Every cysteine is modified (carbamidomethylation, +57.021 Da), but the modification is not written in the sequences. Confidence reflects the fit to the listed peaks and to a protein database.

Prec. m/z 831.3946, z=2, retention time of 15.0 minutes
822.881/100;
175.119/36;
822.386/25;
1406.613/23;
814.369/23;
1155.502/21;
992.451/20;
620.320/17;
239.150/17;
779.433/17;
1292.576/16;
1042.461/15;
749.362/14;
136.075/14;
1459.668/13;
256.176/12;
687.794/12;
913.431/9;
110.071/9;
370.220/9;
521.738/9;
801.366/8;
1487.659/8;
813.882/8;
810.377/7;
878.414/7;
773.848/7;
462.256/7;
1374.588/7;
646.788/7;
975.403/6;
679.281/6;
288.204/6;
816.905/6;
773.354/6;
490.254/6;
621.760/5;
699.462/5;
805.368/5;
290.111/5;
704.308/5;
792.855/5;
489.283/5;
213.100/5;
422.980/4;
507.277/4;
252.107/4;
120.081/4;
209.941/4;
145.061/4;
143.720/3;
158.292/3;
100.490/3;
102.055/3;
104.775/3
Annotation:
175.119	y1
288.204	y2
489.283	y4
620.320	y5
749.362	y6
878.414	y7
992.451	y8
1155.502	y9
1292.576	y10
646.788	y10(2+)
1406.613	y11
256.176	b2
370.220	b3
507.277	b4
913.431	b7
1042.461	b8
521.738	b8(2+)
1374.588	b11
687.794	b11(2+)
1487.659	b12
975.403	y8-NH3
773.354	y12-NH3(2+)
239.150	b2-NH3
490.254	b4-NH3
621.760	b10-H2O(2+)
679.281	b11-NH3(2+)
1459.668	a12
822.386	parent-H2O(2+)
822.881	parent-NH3(2+)
252.107	int. NH
102.055	Imm-E
110.071	Imm-H
136.075	Imm-Y
773.848	y12-NH3(2+)+i
Leading candidate: VRNHYNEEMSNLR
Est. probability: 0.99
Modified residues: none | Molecular formula: C68H108N24O23S | Theoretical neutral mass: 1660.7740 Da | Error: +0.4 ppm | Explained intensity: 78% | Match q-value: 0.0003 | Order not fixed by the main ion series: V1-R2, S10-N11

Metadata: Proteolysis: trypsin. Measurements were performed with Q Exactive as the instrument.